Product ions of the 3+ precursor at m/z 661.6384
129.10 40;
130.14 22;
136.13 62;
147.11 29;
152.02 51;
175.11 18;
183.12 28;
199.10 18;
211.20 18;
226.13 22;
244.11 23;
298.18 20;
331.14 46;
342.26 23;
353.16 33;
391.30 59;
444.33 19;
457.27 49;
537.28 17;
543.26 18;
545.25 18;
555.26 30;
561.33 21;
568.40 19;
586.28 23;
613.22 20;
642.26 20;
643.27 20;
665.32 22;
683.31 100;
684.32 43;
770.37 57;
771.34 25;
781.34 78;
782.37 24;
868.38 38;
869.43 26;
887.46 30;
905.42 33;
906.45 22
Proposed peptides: {"DKTESVTSGPLSPEGS[+79.9663]PSK": "98%"}
PTMs: phosphorylation on S16 | Calculated mass: 1981.8881 Da | Precursor mass error: +2.6 ppm | Matched intensity: 71% | Cleavages seen: 10 of 18 | Protein match: Beta-adducin (Add2, Q9QYB8) | Position in protein: 681-699 | Taxon: Mus musculus | Order not shown by the fragments: D1-K2, T3-S5, V6-S8, P10-L11, G15-S16, P17-S18
Peak assignments:
129.10 40 (y1-H2O+);
130.14 22 (n/a);
136.13 62 (n/a);
147.11 29 (y1+);
152.02 51 (n/a);
175.11 18 (n/a);
183.12 28 (n/a);
199.10 18 (n/a);
211.20 18 (n/a);
226.13 22 (b2-H2O+);
244.11 23 (b2+);
298.18 20 (n/a);
331.14 46 (y3+);
342.26 23 (y7-H3PO4++);
353.16 33 (n/a);
391.30 59 (y7++);
444.33 19 (b9-H2O++);
457.27 49 (y5-H3PO4+);
537.28 17 (y5-H2O+);
543.26 18 (b5-H2O+);
545.25 18 (n/a);
555.26 30 (y5+);
561.33 21 (b5+);
568.40 19 (y11++);
586.28 23 (y6-H3PO4+);
613.22 20 (n/a);
642.26 20 (n/a);
643.27 20 (n/a);
665.32 22 (n/a);
683.31 100 (y7-H3PO4+);
684.32 43 (y6+);
770.37 57 (y8-H3PO4+);
771.34 25 (y8-H3PO4+ isotope);
781.34 78 (y7+);
782.37 24 (y7+ isotope);
868.38 38 (y8+);
869.43 26 (y8+ isotope);
887.46 30 (b9-H2O+);
905.42 33 (b9+);
906.45 22 (b9+ isotope)

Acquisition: Organism: Mus musculus. Instrument for these spectra: Orbitrap Fusion Lumos. Fragment tolerance: 0.5 m/z.